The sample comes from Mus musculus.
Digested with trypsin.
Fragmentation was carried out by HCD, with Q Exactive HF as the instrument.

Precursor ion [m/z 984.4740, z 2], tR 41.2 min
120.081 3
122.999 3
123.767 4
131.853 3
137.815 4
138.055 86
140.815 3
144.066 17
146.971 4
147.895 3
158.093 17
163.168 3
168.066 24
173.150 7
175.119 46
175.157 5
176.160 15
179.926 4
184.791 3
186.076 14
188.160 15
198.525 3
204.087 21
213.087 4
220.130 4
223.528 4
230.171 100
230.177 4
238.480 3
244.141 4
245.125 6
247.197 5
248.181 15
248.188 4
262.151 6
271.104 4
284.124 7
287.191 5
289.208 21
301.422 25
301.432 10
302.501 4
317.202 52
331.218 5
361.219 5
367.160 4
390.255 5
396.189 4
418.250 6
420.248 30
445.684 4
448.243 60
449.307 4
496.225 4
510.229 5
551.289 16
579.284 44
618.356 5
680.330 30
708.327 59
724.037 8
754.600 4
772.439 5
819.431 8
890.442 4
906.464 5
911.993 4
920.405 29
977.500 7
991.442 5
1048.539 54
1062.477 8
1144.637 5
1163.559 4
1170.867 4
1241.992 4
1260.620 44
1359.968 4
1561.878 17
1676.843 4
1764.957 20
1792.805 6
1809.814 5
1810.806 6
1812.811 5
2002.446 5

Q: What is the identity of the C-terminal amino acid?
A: Arginine, symbol R.

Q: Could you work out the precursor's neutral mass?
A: In daltons, 1966.933, from (m/z − 1.00728) × 2.

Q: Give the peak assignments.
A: {"175.119": "y1 +R", "262.151": "y2 +S", "361.219": "y3 +V", "618.356": "y6 +GSL", "819.431": "y9 +GGS", "906.464": "y10 +S", "977.500": "y11 +A", "1048.539": "y12 +A", "1163.559": "y13 +D", "1260.620": "y14 +P", "317.202": "b1 +(tmt)-S", "448.243": "b2 +M", "579.284": "b3 +M", "708.327": "b4 +E", "920.405": "b6 +PD", "991.442": "b7 +A", "1062.477": "b8 +A", "158.093": "y1-NH3", "244.141": "y2-H2O", "245.125": "y2-NH3", "289.208": "a1", "420.248": "a2", "551.289": "a3", "680.330": "a4", "213.087": "PD internal", "284.124": "PDA internal", "230.171": "intact tag"}

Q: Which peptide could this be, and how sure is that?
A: (tmt)-SMMEPDAASGGSGSLVSR
Estimated confidence: 99%

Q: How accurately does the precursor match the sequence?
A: The calculated m/z comes out at 984.4718, for an error of +2.2 ppm.

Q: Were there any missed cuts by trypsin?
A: None present.